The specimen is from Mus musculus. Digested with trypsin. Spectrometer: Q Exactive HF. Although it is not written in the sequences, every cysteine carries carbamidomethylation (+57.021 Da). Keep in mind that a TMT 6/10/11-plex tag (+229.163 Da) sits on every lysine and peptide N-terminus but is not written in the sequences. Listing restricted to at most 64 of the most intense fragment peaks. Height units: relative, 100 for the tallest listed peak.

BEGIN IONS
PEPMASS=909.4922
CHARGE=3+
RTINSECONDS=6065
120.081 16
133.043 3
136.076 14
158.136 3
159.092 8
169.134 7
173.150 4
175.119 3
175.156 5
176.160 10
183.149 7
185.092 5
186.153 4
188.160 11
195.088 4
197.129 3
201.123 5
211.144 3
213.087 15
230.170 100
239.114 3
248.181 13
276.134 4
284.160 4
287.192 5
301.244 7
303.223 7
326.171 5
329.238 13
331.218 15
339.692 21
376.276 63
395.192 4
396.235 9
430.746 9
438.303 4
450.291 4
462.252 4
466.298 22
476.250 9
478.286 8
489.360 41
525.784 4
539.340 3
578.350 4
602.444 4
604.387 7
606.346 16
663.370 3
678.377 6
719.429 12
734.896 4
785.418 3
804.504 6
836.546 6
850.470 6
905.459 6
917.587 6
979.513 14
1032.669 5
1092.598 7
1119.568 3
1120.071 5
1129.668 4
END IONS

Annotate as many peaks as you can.
y1+: 376.276
y2+: 489.360
y3+: 604.387
y5+: 804.504
y6+: 917.587
y8+: 1129.668
b1+: 331.218
b2+: 478.286
b3+: 606.346
b4+: 719.429
b5+: 850.470
b6+: 979.513
b7+: 1092.598
b10++: 734.896
b13++: 905.459
b17++: 1119.568
a1+: 303.223
a2+: 450.291
a3+: 578.350
internal PD-CO: 185.092
internal LS: 201.123
internal PD: 213.087
internal FQ: 276.134
internal PDL: 326.171
F immonium: 120.081
Y immonium: 136.076
tag ion: 230.170
b17++ M+1: 1120.071

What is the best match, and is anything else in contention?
{"TFQLMELYGREPDLSLDIK": "fairly high, 90%"}

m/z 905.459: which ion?
The peak at m/z 905.459 is assigned to b13++, which represents the first 13 residues (TFQLMELYGREPD), charge 2+.

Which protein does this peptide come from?
Major urinary protein 3 (Mup3, P04939), residues 135 to 153.

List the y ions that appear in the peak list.
y1, y2, y3, y5, y6 and y8.